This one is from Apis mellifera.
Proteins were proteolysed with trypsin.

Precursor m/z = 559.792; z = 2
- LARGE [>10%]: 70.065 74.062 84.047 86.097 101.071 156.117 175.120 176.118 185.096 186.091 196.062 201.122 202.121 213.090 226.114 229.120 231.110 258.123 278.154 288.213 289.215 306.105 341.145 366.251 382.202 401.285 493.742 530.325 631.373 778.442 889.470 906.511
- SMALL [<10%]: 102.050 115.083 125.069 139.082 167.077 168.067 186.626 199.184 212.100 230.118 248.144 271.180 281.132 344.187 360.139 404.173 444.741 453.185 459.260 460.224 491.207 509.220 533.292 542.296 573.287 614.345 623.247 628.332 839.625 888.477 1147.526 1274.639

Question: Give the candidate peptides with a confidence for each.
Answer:
  DPQFTELLR: 99%

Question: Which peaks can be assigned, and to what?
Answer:
m/z 70.065: P immonium
m/z 74.062: T immonium
m/z 84.047: E-H2O immonium
m/z 86.097: L/I immonium
m/z 101.071: Q immonium
m/z 175.120: y(1)
m/z 185.096: a(2)
m/z 213.090: b(2)
m/z 226.114: PQ internal
m/z 271.180: y(2)-NH3
m/z 288.213: y(2)
m/z 341.145: b(3)
m/z 344.187: TEL internal
m/z 401.285: y(3)
m/z 444.741: y(7)-H2O^2
m/z 530.325: y(4)
m/z 614.345: y(5)-NH3
m/z 631.373: y(5)
m/z 778.442: y(6)
m/z 888.477: y(7)-H2O
m/z 889.470: y(7)-NH3
m/z 906.511: y(7)

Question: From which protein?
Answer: Citrate synthase (410059, A0A7M7R5Z7), residues 247 to 255.

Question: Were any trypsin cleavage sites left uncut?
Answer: It has none.

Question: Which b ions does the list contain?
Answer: b2 and b3.